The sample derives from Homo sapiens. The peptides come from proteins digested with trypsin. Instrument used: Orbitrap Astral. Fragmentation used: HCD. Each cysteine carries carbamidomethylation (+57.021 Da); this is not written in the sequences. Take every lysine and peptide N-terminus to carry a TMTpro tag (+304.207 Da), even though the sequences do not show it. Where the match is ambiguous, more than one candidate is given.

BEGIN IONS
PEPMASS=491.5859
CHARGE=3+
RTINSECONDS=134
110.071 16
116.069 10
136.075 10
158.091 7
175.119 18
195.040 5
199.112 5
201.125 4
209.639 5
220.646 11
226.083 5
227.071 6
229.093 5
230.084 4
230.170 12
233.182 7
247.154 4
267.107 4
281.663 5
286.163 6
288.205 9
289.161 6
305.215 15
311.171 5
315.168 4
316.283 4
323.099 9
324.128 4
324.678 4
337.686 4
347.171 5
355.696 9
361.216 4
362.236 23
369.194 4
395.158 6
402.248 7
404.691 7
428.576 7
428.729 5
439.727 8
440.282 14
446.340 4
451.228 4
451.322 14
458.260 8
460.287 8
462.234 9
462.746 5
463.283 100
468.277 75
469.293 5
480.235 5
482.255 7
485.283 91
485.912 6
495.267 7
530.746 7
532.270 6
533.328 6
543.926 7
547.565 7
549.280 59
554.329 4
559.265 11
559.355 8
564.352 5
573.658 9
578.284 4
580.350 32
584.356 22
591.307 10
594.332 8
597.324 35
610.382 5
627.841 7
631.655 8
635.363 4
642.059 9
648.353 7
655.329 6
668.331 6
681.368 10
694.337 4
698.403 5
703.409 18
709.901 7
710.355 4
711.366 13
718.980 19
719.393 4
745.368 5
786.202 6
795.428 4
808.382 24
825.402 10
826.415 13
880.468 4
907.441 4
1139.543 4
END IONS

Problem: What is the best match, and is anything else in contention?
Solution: YENNVM(+15.99)NIR [very strong, 99%]

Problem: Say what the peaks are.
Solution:
175.12,y1
288.21,y2
402.25,y3
549.28,y4
648.35,y5
324.68,y5++
468.28,b1
597.32,b2
711.37,b3
825.40,b4
158.09,y1-NH3
485.28,y4-CH4SO
584.36,y5-CH4SO
745.37,y6-NH3
694.34,b3-NH3
808.38,b4-NH3
907.44,b5-NH3
440.28,a1
485.91,precursor-NH3+++
136.08,imm. Y
305.22,tag ion

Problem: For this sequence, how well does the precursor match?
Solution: The calculated m/z is 491.5877, so the error is -3.8 ppm.